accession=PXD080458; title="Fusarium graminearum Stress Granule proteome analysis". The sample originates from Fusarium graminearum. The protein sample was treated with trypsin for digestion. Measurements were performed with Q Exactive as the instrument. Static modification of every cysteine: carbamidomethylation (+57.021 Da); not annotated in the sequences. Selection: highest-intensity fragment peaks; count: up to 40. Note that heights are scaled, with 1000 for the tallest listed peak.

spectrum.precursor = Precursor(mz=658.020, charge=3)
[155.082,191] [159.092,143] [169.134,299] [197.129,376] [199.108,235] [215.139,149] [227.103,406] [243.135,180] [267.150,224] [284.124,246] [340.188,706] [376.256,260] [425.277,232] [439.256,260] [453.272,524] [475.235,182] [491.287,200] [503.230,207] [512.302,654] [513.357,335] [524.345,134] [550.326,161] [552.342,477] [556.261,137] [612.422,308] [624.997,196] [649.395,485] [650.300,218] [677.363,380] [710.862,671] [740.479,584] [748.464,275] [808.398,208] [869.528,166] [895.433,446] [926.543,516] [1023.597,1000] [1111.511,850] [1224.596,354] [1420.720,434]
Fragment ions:
- y3, 376.26
- y4, 491.29
- y5, 677.36
- y6, 808.40
- y7, 895.43
- y9, 1111.51
- y9++, 556.26
- y10, 1224.60
- y12, 1420.72
- y12++, 710.86
- y16+++, 625.00
- b2, 197.13
- b4, 439.26
- b5, 552.34
- b6, 649.40
- b7, 748.46
- a2, 169.13
- a5, 524.35
- int(PE-CO), 199.11
- int(EL-CO), 215.14
- int(PE), 227.10
- int(EL), 243.14
- int(PEL), 340.19
- int(PELI), 453.27
- int(PELIP), 550.33
- W immonium, 159.09
Proposed peptide: VPELIPVISESMWDTKK, probability 0.99
Modified residues: none
Theoretical neutral mass: 1971.0387 Da
Share of listed intensity explained: 64%
Order taken from the database: E3-L4, S9-E10, T15-K17